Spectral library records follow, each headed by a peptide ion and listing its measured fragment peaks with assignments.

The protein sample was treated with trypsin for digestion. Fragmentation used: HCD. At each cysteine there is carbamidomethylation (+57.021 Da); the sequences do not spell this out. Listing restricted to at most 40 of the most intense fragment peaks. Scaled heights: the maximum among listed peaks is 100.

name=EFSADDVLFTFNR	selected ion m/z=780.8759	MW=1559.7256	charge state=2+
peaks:
159.076(7%) "internal SA"
175.119(9%) "y1"
178.321(4%)
187.071(4%) "internal AD"
231.113(16%)
249.123(50%) "a2"
259.108(12%) "b2-H2O"
274.103(9%) "internal SAD"
277.118(15%) "b2"
289.162(7%) "y2"
302.098(7%) "internal ADD"
318.145(4%)
328.129(12%)
346.140(23%) "b3-H2O"
364.150(5%) "b3"
371.120(5%)
371.171(8%)
389.130(17%) "internal SADD"
399.166(11%)
417.177(11%) "b4-H2O"
436.230(17%) "y3"
470.188(5%)
488.199(6%)
532.203(8%) "b5-H2O"
537.278(46%) "y4"
629.220(8%)
647.230(20%) "b6-H2O"
684.346(75%) "y5"
746.299(7%) "b7-H2O"
797.430(100%) "y6"
860.410(4%)
896.499(37%) "y7"
898.460(6%)
973.495(4%)
1011.525(42%) "y8"
1086.577(5%)
1126.552(58%) "y9"
1197.588(32%) "y10"
1266.610(4%) "y11-H2O"
1284.620(66%) "y11"
Match probability: 90%